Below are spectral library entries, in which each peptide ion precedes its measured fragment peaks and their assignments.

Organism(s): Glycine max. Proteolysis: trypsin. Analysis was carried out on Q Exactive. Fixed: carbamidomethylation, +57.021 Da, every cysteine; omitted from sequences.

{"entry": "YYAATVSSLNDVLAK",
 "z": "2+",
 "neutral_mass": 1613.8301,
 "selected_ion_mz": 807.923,
 "mzs": [119.049,120.081,129.103,130.086,136.076,147.113,159.092,162.092,173.129,175.087,183.149,199.108,201.124,207.113,210.026,211.010,211.144,218.150,226.119,227.103,228.135,230.078,235.108,244.130,270.145,276.155,297.193,299.139,306.144,325.188,327.134,329.146,331.234,340.187,343.161,344.146,373.209,389.182,398.171,430.194,430.304,442.229,444.246,481.200,499.212,517.226,545.332,580.276,581.251,598.280,599.273,616.296,659.377,676.329,713.372,775.393,859.499,946.520,973.538,982.491,1045.586,1146.640,1217.688,1288.722],
 "intensities": [34,323,68,49,999,132,45,44,71,53,39,50,76,135,195,48,35,101,102,58,33,56,143,73,43,38,38,935,49,39,537,88,140,61,59,45,148,98,239,66,89,52,48,42,45,99,48,41,34,46,37,72,73,35,41,35,75,235,36,42,74,83,50,57],
 "ion": ["","","y1-H2O","y1-NH3","imm Y","y1","","","","","","","y2-NH3","int YA-CO","","","","y2","int AAT-H2O","","int LN","int ND","int YA","int AAT","","","","a2","int YAA","","b2","int NDV","y3","","int LND","","","","b3","int SLND","y4","int LNDV","","","","","y5","","","","","","y6","","","","y8","y9","","","y10","y11","y12","y13"]}
Certainty: secure